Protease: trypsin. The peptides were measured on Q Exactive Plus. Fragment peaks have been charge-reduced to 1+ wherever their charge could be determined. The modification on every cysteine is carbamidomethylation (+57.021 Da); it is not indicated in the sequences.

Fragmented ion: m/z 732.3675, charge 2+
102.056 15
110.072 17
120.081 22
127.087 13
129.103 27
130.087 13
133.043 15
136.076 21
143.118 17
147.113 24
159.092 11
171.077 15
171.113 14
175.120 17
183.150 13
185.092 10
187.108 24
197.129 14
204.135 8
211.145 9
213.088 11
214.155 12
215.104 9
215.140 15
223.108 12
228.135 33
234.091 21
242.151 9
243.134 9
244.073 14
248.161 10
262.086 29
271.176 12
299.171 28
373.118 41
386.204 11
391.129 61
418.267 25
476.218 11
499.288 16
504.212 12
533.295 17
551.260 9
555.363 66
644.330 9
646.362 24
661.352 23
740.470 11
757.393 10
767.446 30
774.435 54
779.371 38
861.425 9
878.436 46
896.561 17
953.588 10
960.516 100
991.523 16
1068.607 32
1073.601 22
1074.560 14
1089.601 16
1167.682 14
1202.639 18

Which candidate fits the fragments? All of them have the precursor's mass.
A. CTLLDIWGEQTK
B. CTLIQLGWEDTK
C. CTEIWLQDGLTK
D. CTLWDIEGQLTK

Answer: C (CTEIWLQDGLTK).

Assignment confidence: 0.90
Ion assignments: 960.516 = y8, 391.129 = b3, 774.435 = y7, 373.118 = b3-H2O, 262.086 = b2, 129.103 = y1-H2O, 418.267 = y4, 147.113 = y1, 661.352 = y6, 1073.601 = y9, 234.091 = a2, 1202.639 = y10, 533.295 = y5, 133.043 = a1, 102.056 = Imm-E, 244.073 = b2-H2O, 130.087 = y1-NH3, 504.212 = b4, 476.218 = a4, 159.092 = Imm-W, 248.161 = y2, 644.330 = y6-NH3